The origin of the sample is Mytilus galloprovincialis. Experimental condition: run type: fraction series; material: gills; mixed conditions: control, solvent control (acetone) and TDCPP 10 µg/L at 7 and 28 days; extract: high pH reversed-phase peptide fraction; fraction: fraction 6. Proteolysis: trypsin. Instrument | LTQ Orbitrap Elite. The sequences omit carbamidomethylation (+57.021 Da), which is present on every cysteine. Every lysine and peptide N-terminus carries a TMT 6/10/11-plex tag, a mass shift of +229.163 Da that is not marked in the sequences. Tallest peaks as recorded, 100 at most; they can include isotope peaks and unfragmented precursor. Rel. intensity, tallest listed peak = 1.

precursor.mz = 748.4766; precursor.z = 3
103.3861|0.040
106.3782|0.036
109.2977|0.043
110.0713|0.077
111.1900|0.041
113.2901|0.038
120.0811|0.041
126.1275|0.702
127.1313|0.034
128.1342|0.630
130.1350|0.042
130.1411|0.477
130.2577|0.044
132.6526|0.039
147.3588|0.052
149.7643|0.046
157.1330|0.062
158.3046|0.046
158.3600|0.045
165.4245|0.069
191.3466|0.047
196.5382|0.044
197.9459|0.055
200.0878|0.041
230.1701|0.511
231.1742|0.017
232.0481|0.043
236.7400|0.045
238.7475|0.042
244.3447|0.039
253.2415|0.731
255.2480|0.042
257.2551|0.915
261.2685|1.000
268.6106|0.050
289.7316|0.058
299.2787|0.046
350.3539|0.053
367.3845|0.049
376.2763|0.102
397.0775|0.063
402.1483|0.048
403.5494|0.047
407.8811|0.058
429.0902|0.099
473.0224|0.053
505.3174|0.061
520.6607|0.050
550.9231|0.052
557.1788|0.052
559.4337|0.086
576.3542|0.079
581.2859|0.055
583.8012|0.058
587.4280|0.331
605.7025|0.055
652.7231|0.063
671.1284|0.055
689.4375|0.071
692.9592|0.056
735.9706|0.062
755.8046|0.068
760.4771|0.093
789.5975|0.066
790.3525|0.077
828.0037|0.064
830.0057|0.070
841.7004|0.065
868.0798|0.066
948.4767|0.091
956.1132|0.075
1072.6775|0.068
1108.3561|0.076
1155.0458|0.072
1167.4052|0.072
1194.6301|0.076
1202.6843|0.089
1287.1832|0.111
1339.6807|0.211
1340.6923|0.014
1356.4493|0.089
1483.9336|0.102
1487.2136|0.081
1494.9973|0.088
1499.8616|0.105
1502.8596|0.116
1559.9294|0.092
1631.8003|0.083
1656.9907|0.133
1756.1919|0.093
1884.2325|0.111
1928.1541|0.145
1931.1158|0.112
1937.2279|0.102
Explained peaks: 126.13 reporter, 127.13 reporter, 128.13 reporter, 130.14 reporter, 130.14 reporter, 230.17 cleaved tag, 231.17 cleaved tag M+1, 376.28 y1, 505.32 y2, 559.43 a1, 576.35 y3, 587.43 b1, 689.44 y4, 760.48 y5, 1202.68 y9, 1483.93 b7, 1559.93 y10, 1656.99 y11
Best match: KPKEEAIALAEK, 90%
Modified residues: only the fixed ones | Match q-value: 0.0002 | Species: Mytilus galloprovincialis | Observed mass: 2242.408 Da | Residues the ladder does not order: E4-I7